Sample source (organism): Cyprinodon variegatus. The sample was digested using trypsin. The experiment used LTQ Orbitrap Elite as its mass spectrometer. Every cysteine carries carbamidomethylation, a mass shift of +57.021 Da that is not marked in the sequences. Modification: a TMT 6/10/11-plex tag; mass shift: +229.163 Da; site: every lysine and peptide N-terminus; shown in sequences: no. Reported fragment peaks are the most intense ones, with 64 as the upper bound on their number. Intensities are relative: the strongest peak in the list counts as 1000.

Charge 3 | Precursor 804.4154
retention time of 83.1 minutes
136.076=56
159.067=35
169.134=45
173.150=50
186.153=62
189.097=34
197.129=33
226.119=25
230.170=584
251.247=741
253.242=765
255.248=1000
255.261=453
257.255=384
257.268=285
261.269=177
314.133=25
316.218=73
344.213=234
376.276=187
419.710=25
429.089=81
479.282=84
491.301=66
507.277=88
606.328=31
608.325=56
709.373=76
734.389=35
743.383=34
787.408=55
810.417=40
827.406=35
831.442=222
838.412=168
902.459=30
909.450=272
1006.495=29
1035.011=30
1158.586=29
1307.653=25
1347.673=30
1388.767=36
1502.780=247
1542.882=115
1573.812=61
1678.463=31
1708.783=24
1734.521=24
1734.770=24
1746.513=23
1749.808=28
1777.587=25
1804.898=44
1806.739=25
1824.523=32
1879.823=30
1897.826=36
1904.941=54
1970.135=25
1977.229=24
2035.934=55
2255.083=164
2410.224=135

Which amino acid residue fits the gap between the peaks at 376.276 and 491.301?
The two peaks differ by 115.025; this matches aspartate (D), residue mass 115.027.

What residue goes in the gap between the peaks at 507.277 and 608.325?
Measured gap 101.048 versus residue mass 101.048: a match to threonine (T).

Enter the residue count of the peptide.
The peptide has 17 residues.

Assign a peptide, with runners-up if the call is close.
#1 NYTTEAPVMSTRPQDDK, probability 99%

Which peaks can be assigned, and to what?
376.276	y1
491.301	y2
606.328	y3
734.389	y4
831.442	y5
1502.780	y11
1573.812	y12
787.408	y12++
902.459	y14++
1904.941	y15
344.213	b1
507.277	b2
608.325	b3
709.373	b4
838.412	b5
909.450	b6
1006.495	b7
2035.934	b16
1158.586	y8-NH3
743.383	y11-NH3++
316.218	a1
479.282	a2
810.417	a5
136.076	imm(Y)
230.170	whole tag

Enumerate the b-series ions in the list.
b1, b2, b3, b4, b5, b6, b7 and b16.

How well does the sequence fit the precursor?
Calculated m/z 804.4141 implies an error of +1.6 ppm.

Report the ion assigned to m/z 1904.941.
m/z 1904.941 corresponds to y15, i.e. the last 15 residues (TTEAPVMSTRPQDDK), charge 1+.